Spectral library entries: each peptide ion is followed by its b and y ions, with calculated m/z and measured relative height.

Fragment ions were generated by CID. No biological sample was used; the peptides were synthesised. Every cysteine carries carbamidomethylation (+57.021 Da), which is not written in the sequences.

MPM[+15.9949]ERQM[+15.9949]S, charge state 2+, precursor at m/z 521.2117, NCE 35
229.1005; 4 b2,
253.0853; 6 y2,
376.1359; 3 b3,
381.1439; 3 y3,
407.1651; 16 y6^2,
455.6915; 100 y7^2,
468.6904; 24 b7^2,
505.1785; 7 b4,
537.2449; 7 y4,
661.2796; 4 b5,
666.2875; 15 y5,
789.3382; 6 b6,
813.3229; 13 y6,
910.3757; 9 y7

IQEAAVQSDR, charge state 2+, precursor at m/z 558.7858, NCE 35
175.1190; 5 y1,
242.1499; 33 b2,
290.1459; 3 y2,
371.1925; 10 b3,
377.1779; 13 y3,
442.2296; 12 b4,
502.2438; 13 y9^2,
505.2365; 25 y4,
513.2667; 11 b5,
604.3049; 22 y5,
612.3351; 11 b6,
675.3420; 24 y6,
740.3937; 7 b7,
746.3792; 22 y7,
827.4258; 2 b8,
875.4218; 100 y8,
942.4527; 3 b9

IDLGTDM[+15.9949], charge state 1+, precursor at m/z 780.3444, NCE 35
281.0802; 10 y2,
342.2024; 3 b3,
382.1279; 13 y3,
399.2238; 2 b4,
439.1493; 20 y4,
500.2715; 17 b5,
552.2334; 100 y5,
615.2985; 57 b6,
667.2603; 10 y6

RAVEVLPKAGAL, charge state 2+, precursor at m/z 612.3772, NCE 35
331.1976; 1 y4,
447.2820; 2 b8^2,
456.2565; 8 b4,
459.2926; 2 y5,
482.8005; 17 b9^2,
498.8080; 2 y10^2,
511.3113; 9 b10^2,
534.3266; 1 y11^2,
546.8298; 8 b11^2,
555.3250; 25 b5,
556.3453; 43 y6,
668.4090; 100 b6,
669.4294; 34 y7,
765.4617; 2 b7,
768.4978; 2 y8,
893.5567; 12 b8,
964.5938; 3 b9,
1067.6459; 1 y11

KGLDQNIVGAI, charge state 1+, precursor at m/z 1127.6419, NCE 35
414.2347; 6 b4,
542.2933; 6 b5,
656.3362; 8 b6,
714.4145; 10 y7,
769.4203; 47 b7,
868.4887; 99 b8,
925.5101; 21 b9,
996.5472; 100 b10,
999.5469; 5 y10

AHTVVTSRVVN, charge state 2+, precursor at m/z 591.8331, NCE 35
209.1033; 15 b2,
232.1292; 4 y2,
310.1510; 9 b3,
331.1976; 1 y3,
348.6874; 1 b7^2,
387.7271; 1 y7^2,
409.2194; 6 b4,
426.7379; 9 b8^2,
437.2613; 2 y8^2,
476.2722; 51 b9^2,
487.2987; 7 y4,
508.2878; 15 b5,
525.8063; 100 b10^2,
556.3146; 12 y10^2,
574.3307; 61 y5,
609.3355; 4 b6,
675.3784; 20 y6,
696.3675; 2 b7,
774.4468; 23 y7,
852.4686; 7 b8,
873.5153; 22 y8,
951.5370; 16 b9,
974.5629; 36 y9,
1050.6055; 6 b10

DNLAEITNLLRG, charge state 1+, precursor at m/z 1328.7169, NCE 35
656.3250; 1 b6,
786.4832; 10 y7,
984.4996; 3 b9,
986.5629; 1 y9,
1097.5837; 2 b10,
1099.6470; 3 y10,
1213.6899; 100 y11,
1253.6848; 8 b11

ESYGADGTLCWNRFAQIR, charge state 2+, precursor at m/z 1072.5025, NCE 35
487.2987; 2 y4,
634.3671; 2 y5,
761.3908; 100 y12^2,
854.4229; 1 y14^2,
882.9335; 2 y15^2,
964.4652; 3 y16^2,
1007.9813; 19 y17^2,
1054.4146; 16 b10,
1510.6379; 1 b13,
1969.8861; 2 b17

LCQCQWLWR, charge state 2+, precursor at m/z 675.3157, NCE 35
274.1220; 25 b2,
361.1983; 80 y2,
402.1806; 7 b3,
474.2823; 54 y3,
538.7584; 25 y7^2,
562.2112; 9 b4,
618.7737; 61 y8^2,
660.3616; 46 y4,
690.2698; 11 b5,
788.4202; 23 y5,
876.3491; 29 b6,
948.4509; 48 y6,
989.4332; 46 b7,
1076.5094; 100 y7,
1175.5125; 34 b8

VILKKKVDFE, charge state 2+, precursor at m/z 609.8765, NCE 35
213.1598; 13 b2,
295.1288; 22 y2,
326.2438; 7 b3,
355.7680; 6 b6^2,
383.2107; 2 y6^2,
405.3022; 1 b7^2,
410.1558; 3 y3,
447.2582; 6 y7^2,
454.3388; 6 b4,
462.8157; 21 b8^2,
503.8002; 100 y8^2,
509.2242; 21 y4,
536.3499; 77 b9^2,
560.3422; 32 y9^2,
582.4337; 29 b5,
637.3192; 18 y5,
710.5287; 9 b6,
765.4141; 42 y6,
809.5971; 12 b7,
893.5091; 30 y7,
924.6241; 33 b8,
1006.5931; 36 y8,
1071.6925; 1 b9

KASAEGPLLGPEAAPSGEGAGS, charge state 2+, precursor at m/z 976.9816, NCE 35
477.1940; 2 y6,
487.2511; 5 b5,
544.2725; 2 b6,
564.2260; 1 y7,
641.3253; 1 b7,
661.2787; 73 y8,
732.3159; 19 y9,
754.4094; 14 b8,
803.3530; 5 y10,
831.9203; 6 b18^2,
860.4310; 6 b19^2,
867.4935; 83 b9,
895.9496; 20 b20^2,
924.5149; 36 b10,
932.3956; 1 y11,
1029.4484; 15 y12,
1086.4698; 73 y13,
1150.6102; 9 b12,
1199.5538; 15 y14,
1221.6473; 25 b13,
1292.6844; 100 b14,
1389.7373; 1 b15,
1409.6907; 4 y16,
1466.7122; 7 y17,
1476.7693; 4 b16,
1533.7908; 2 b17,
1595.7548; 2 y18,
1662.8334; 2 b18,
1666.7919; 1 y19